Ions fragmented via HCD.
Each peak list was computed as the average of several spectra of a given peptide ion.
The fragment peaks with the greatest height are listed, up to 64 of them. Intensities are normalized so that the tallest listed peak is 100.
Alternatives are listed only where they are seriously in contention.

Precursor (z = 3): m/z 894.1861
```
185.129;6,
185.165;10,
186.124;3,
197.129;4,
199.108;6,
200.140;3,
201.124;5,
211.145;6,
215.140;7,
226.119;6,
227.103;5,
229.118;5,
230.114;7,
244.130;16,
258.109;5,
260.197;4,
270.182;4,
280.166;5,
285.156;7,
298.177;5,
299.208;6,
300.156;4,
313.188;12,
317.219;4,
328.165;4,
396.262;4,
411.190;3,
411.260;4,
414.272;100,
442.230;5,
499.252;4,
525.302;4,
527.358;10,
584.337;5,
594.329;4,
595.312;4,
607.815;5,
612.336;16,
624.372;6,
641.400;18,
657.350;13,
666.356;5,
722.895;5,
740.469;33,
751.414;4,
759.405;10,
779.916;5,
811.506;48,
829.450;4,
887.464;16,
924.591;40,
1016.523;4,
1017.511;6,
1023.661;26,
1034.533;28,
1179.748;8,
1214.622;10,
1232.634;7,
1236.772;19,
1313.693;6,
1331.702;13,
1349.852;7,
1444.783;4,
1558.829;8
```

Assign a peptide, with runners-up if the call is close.
LAQEGLFQFPTVIGGVVLAVNIPGLK
Match confidence: very high, 99%
Also possible: none

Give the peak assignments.
185.13 b2 | 199.11 internal PT | 201.12 internal TV | 211.15 internal IP | 230.11 internal QE-CO | 258.11 internal QE | 260.20 y2 | 270.18 internal VIG | 280.17 internal PTV-H2O | 285.16 internal AVN | 298.18 internal PTV | 299.21 y3-H2O | 300.16 internal EGL | 313.19 b3 | 317.22 y3 | 396.26 y4-H2O | 411.26 internal PTVI | 414.27 y4 | 442.23 b4 | 499.25 b5 | 525.30 internal PTVIGG | 527.36 y5 | 584.34 a6 | 594.33 b6-H2O | 595.31 b6-NH3 | 612.34 b6 | 624.37 y6-NH3 | 641.40 y6 | 740.47 y7 | 759.41 b7 | 811.51 y8 | 887.46 b8 | 924.59 y9 | 1016.52 b9-H2O | 1017.51 b9-NH3 | 1023.66 y10 | 1034.53 b9 | 1179.75 y12 | 1214.62 b11-H2O | 1232.63 b11 | 1236.77 y13 | 1313.69 b12-H2O | 1331.70 b12 | 1349.85 y14 | 1444.78 b13 | 1558.83 b15

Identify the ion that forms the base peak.
The peak at m/z 414.272 is the ion y4, which here means the last 4 residues (PGLK), charge 1+.

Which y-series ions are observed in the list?
y2, y3, y4, y5, y6, y7, y8, y9, y10, y12, y13 and y14.

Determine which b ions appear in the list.
b2, b3, b4, b5, b6, b7, b8, b9, b11, b12, b13 and b15.

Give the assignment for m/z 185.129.
It is b2 at m/z 185.129: the first 2 residues (LA), charge 1+.